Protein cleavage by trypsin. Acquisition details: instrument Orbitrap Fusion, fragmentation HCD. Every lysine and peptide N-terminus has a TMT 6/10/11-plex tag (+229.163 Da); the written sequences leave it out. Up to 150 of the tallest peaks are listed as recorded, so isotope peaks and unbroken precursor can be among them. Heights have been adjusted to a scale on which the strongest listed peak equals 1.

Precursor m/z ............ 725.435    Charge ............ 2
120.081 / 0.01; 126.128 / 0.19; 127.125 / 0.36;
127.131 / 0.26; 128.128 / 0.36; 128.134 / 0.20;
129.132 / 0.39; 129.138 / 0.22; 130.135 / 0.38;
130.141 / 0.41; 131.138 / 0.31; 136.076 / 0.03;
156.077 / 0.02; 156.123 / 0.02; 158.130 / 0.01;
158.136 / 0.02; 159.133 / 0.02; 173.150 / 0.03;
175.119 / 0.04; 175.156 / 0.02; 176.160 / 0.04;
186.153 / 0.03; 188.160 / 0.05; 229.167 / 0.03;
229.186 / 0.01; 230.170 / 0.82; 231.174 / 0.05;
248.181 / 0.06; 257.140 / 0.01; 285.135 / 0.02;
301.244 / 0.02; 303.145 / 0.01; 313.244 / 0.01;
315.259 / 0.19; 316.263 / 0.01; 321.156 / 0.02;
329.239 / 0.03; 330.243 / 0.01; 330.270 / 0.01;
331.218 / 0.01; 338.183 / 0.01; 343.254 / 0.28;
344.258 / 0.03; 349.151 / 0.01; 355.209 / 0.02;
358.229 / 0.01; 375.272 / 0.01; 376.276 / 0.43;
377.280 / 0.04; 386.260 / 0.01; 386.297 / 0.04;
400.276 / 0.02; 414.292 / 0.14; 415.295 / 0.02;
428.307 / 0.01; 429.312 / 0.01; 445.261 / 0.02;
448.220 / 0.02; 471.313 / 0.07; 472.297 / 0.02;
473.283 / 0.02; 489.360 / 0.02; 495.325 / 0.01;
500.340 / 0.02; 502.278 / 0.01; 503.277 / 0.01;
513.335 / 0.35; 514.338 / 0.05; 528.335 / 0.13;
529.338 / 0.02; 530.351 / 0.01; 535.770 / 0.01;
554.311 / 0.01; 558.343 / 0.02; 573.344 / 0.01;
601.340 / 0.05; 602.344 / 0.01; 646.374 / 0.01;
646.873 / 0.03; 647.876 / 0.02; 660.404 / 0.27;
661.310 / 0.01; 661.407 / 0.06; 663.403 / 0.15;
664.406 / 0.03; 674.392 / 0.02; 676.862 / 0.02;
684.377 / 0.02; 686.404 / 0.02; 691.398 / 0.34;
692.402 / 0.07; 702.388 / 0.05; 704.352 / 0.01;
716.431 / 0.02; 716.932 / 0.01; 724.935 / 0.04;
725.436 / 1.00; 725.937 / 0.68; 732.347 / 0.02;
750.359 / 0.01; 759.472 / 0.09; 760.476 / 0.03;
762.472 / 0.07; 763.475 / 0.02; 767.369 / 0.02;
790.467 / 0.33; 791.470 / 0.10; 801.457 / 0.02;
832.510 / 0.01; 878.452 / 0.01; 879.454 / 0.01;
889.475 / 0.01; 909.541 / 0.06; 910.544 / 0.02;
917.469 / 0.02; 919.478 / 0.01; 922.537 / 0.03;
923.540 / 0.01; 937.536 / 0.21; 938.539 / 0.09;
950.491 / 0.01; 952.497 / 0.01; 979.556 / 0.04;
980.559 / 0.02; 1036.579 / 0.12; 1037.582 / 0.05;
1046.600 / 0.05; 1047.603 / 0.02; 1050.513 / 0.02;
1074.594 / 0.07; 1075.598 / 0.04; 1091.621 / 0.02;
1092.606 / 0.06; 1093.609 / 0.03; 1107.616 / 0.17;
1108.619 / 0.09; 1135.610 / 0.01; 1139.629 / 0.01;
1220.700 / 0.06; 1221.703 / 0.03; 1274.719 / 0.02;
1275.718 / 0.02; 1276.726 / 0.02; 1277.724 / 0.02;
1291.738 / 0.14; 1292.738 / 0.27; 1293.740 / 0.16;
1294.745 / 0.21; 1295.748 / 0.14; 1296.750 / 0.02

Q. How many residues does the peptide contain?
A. Residues: 9.

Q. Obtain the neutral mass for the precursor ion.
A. 1448.855 Da = 2 × (m/z − 1.00728).

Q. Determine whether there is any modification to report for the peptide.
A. No, none.

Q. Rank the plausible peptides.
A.
- LAGGYVFHK, 0.99

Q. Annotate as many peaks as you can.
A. y1 (376.28) | y2 (513.34) | y3 (660.40) | y4 (759.47) | y5 (922.54) | y6 (979.56) | y7 (1036.58) | y8 (1107.62) | y8^2 (554.31) | b1 (343.25) | b2 (414.29) | b3 (471.31) | b4 (528.34) | b5 (691.40) | b6 (790.47) | b7 (937.54) | b8 (1074.59) | y2-H2O (495.33) | a1 (315.26) | a2 (386.30) | a4 (500.34) | a5 (663.40) | a6 (762.47) | a7 (909.54) | a8 (1046.60) | precursor-H2O^2 (716.43) | precursor^2 (725.44) | internal FH-CO (257.14) | internal FH (285.14) | internal AGGY (349.15) | immonium F (120.08) | immonium Y (136.08) | cleaved tag (230.17) | reporter (126.13) | reporter (127.13) | reporter (127.13) | reporter (128.13) | reporter (128.13) | reporter (129.13) | reporter (129.14) | reporter (130.14) | reporter (130.14) | reporter (131.14) | cleaved tag iso1 (231.17) | a1 iso1 (316.26) | b1 iso1 (344.26) | y1 iso1 (377.28) | b2 iso1 (415.30) | y2 iso1 (514.34) | b4 iso1 (529.34) | y3 iso1 (661.41) | a5 iso1 (664.41) | b5 iso1 (692.40) | precursor-H2O^2 iso1 (716.93) | precursor^2 iso1 (725.94) | y4 iso1 (760.48) | a6 iso1 (763.48) | b6 iso1 (791.47) | a7 iso1 (910.54) | y5 iso1 (923.54) | b7 iso1 (938.54) | y6 iso1 (980.56) | y7 iso1 (1037.58) | a8 iso1 (1047.60) | b8 iso1 (1075.60) | y8 iso1 (1108.62)

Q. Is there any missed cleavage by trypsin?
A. No, none.

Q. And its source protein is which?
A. Muscle LIM protein Mlp84B (Mlp84B, Q24400), residues 26 to 34.